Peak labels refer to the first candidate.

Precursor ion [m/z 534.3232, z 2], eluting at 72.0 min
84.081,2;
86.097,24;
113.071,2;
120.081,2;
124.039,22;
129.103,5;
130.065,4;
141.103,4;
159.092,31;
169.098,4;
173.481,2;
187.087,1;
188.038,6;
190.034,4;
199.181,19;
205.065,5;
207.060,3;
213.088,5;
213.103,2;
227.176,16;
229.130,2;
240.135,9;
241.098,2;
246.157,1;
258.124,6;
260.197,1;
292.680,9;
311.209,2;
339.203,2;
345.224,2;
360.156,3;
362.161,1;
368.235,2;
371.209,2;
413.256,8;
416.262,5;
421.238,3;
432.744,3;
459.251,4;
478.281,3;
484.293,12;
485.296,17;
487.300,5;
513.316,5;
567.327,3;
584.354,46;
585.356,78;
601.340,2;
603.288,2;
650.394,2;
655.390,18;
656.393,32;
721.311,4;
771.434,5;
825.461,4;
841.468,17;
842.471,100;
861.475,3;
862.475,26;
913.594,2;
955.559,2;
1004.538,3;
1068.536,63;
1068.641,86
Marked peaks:
246.157  y2
345.224  y3
416.262  y4
487.300  y5
584.354  y6
292.680  y6 2+
655.390  y7
841.468  y8
421.238  y8 2+
227.176  b2
413.256  b3
484.293  b4
229.130  y2-NH3
567.327  y6-NH3
199.181  a2
240.135  internal APA
339.203  internal PAAV
371.209  internal LWA
86.097  Imm-L/I
159.092  Imm-W
First choice: LLWAPAAVRA (0.99)
Modified residues: none
Chemical formula: C51H82N14O11
Matched intensity: 30%
Bonds covered: 7 of 9
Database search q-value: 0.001
Protein: Putative divalent cation/proton antiporter TMEM165 (TMEM165, Q9HC07)
Taxon: Homo sapiens
Neutral mass: 1066.632 Da
Order not shown by the fragments: R9-A10

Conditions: Sample origin: Homo sapiens. Sample details: run type: fraction series; strain: SK-N-MC expressing HLA-A*02:01; material: cells; health: Ewing sarcoma; treatment: untreated; extract: HLA class I peptides (bb7.2 immunoprecipitation); fraction: 6. Enzyme field: none; sample not digested. MS/MS acquired on Orbitrap Fusion.